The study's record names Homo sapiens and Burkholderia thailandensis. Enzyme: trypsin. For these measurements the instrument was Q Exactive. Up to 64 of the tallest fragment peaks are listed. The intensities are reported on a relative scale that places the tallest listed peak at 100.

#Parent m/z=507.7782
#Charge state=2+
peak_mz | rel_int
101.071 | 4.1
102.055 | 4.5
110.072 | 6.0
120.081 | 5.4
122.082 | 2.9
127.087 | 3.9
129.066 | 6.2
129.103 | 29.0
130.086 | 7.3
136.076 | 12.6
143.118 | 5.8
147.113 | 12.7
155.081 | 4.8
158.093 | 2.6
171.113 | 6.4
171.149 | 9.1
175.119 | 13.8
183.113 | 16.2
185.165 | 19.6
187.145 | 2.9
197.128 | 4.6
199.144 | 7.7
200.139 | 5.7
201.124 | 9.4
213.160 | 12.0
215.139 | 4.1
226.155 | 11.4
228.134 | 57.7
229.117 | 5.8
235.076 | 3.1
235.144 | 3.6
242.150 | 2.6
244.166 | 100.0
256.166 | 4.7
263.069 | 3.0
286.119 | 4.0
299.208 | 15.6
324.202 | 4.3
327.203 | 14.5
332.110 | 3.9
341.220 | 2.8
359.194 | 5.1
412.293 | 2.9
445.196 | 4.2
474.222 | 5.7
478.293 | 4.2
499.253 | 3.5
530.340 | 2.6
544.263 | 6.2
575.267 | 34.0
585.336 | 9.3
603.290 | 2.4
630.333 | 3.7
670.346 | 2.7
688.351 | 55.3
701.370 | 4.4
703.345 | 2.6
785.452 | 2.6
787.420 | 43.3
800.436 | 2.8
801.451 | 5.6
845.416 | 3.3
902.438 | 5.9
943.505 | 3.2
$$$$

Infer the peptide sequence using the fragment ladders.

At charge 2+, a precursor m/z of 507.7782 gives a neutral mass of 1013.542 Da.

y ions in order from the C-terminus, measured from water plus a proton (19.018):
y1 147.113: +128.095 = K
y2 244.166: +97.053 = P
y3 359.194: +115.028 = D
y4 474.222: +115.028 = D
y5 575.267: +101.045 = T
y6 688.351: +113.084 = L/I
y7 787.420: +99.069 = V
y ion 943.505: +156.085 = possibly R, or G + V
MH+ exceeds the last y ion by 71.04, corresponding to A

b ladder (N-terminus first), start = proton (1.007):
b ion 129.066: +128.059 = possibly Q, or A + G
b ion 228.134: +99.068 = V
b ion 327.203: +99.069 = V

From b 129.066, y 943.505 and the neutral mass: 57.01 = G

AGVVITDDPK matches; calculated mass 1013.539 Da. The steps do not tell L from I, so the letters chosen there are not shown by the ladders.

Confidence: 99%
Identified fragments:
m/z 147.113: y1
m/z 244.166: y2
m/z 359.194: y3
m/z 474.222: y4
m/z 575.267: y5
m/z 688.351: y6
m/z 787.420: y7
m/z 943.505: y9
m/z 129.066: b2
m/z 228.134: b3
m/z 327.203: b4
m/z 129.103: y1-H2O
m/z 130.086: y1-NH3
m/z 226.155: y2-H2O
m/z 670.346: y6-H2O
m/z 101.071: a2
m/z 200.139: a3
m/z 299.208: a4
m/z 171.149: int. VV-CO
m/z 185.165: int. VI-CO
m/z 187.145: int. IT-CO
m/z 197.128: int. IT-H2O
m/z 199.144: int. VV
m/z 213.160: int. VI
m/z 215.139: int. IT
m/z 256.166: int. GVV
m/z 332.110: int. TDD
m/z 445.196: int. ITDD